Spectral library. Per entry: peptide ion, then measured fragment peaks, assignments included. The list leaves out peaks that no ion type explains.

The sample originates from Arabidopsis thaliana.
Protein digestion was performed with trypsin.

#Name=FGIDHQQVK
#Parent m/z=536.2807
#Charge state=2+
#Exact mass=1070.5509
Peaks
147.112|0.355 y1
177.100|0.069 a2
205.096|0.234 b2
225.098|0.047 int(DH-CO)
246.180|0.115 y2
253.092|0.098 int(DH)
257.122|0.063 int(QQ)
266.123|0.059 int(HQ)
318.180|0.052 b3
320.180|0.101 y5 2+
356.226|0.070 y3-H2O
357.212|0.051 y3-NH3
374.236|0.076 y3
377.692|0.091 y6 2+
381.150|0.099 int(DHQ)
433.207|0.062 b4
434.237|0.157 y7 2+
462.746|0.357 y8 2+
485.273|0.103 y4-NH3
502.295|0.236 y4
509.206|0.097 int(DHQQ)
570.264|0.087 b5
639.355|0.577 y5
698.318|0.103 b6
737.356|0.087 y6-NH3
754.380|1.000 y6
826.384|0.492 b7
867.464|0.135 y7
924.474|0.566 y8
Estimated probability: 99%

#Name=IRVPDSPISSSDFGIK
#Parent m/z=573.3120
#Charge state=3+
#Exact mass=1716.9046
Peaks
147.112|0.049 y1
183.148|0.058 int(PI-CO)
211.144|0.035 int(PI)
253.165|0.050 b2-NH3
260.196|0.051 y2
270.191|0.036 b2
298.175|0.034 int(SPI)
317.218|0.054 y3
325.683|0.045 b6-H2O 2+
334.688|0.043 b6 2+
383.215|0.093 b7 2+
464.286|0.141 y4
581.341|0.270 b5
640.373|0.045 a6
650.362|0.441 b6-H2O
666.344|0.167 y6
668.370|1.000 b6
753.376|0.229 y7
840.407|0.892 y8
850.510|0.081 a8
878.509|0.065 b8
936.461|0.059 y9-NH3
953.489|0.058 y9
Estimated probability: 90%

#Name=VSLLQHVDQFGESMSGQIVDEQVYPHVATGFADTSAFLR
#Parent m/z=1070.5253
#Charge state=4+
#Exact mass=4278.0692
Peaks
175.118|0.043 y1
235.119|0.078 int(PH)
273.117|0.078 int(SGQ)
282.180|0.057 b3-H2O
373.133|0.059 int(DEQ)
472.203|0.079 int(VDEQ)
584.309|0.058 b10 2+
677.340|0.080 b12 2+
694.386|0.153 y6
711.853|0.218 b13-H2O 2+
720.855|0.152 b13 2+
746.879|0.137 y14 2+
795.404|0.285 y15 2+
809.406|0.053 y7
829.892|0.048 b15 2+
858.397|0.052 b16 2+
876.935|0.203 y16 2+
880.439|0.048 y8
892.487|0.088 b8
913.424|0.070 b17-H2O 2+
922.435|0.126 b17 2+
926.464|0.057 y17 2+
978.984|0.260 b18 2+
981.986|0.045 y18-NH3 2+
990.494|0.046 y18 2+
1020.542|0.211 b9
1055.018|0.239 y19 2+
1084.537|0.107 y10
1112.533|0.500 y20 2+
1162.068|1.000 y21 2+
1167.607|0.282 b10
1185.590|0.125 y11
1218.613|0.430 y22 2+
1224.629|0.118 b11
1256.625|0.414 y12
1274.117|0.099 y23-NH3 2+
1282.639|0.141 y23 2+
1311.147|0.421 y24 2+
1345.654|0.133 b24 2+
1353.672|0.260 b12
1354.669|0.678 y25 2+
1422.686|0.113 b13-H2O
1440.691|0.123 b13
1463.694|0.126 y27 2+
1492.736|0.074 y14
1553.721|0.055 b14-H2O
1571.747|0.110 b14
1589.802|0.703 y15
1658.771|0.066 b15
1752.867|0.244 y16
Estimated probability: 99%

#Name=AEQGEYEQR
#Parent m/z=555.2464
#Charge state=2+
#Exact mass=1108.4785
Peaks
158.092|0.022 y1-NH3
169.060|0.064 int(GE-H2O)
173.092|0.302 a2
175.118|0.133 y1
187.073|0.014 int(GE)
201.087|0.212 b2
285.165|0.015 y2-H2O
286.151|0.058 y2-NH3
303.176|0.267 y2
432.220|0.206 y3
446.201|0.262 y7-H2O 2+
446.697|0.032 y7-NH3 2+
595.283|0.318 y4
724.323|0.138 y5
764.322|0.035 y6-NH3
781.345|1.000 y6
892.376|0.337 y7-NH3
909.405|0.565 y7
Estimated probability: 99%